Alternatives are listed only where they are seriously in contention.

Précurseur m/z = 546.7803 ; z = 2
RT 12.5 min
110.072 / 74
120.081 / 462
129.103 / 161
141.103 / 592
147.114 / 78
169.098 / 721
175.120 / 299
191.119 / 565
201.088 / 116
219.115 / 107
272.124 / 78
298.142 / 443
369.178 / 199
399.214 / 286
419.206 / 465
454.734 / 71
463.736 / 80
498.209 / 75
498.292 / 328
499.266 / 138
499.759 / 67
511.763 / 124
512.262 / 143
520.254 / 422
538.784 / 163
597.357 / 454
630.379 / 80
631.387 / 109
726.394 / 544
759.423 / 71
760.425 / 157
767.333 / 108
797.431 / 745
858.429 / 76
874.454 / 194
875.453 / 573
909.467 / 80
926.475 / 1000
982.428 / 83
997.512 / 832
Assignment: AFDEMRPVK
Confidence: probable
Formula: C48H77N13O14S
Monoisotopic mass: 1091.5434 Da
Mass error: +2.5 ppm
Explained intensity: 15%
Peak labels: 191.12: a2 | 120.08: imm(F) | 874.45: y7 | 129.10: y1-H2O | 219.12: b2 | 630.38: y5 | 147.11: y1 | 759.42: y6

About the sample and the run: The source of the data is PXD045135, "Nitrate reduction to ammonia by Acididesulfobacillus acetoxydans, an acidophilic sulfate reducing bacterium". Taxon: Acididesulfobacillus acetoxydans. The sample: strain: DSM 29876; material: cells; medium: anoxic basal medium with glycerol and yeast extract; time: mid-exponential phase; treatment: nitrate as electron acceptor (20 mM nitrate). Proteolysis: trypsin. Peptides were fragmented with HCD and the spectra were recorded on Orbitrap Exploris 480.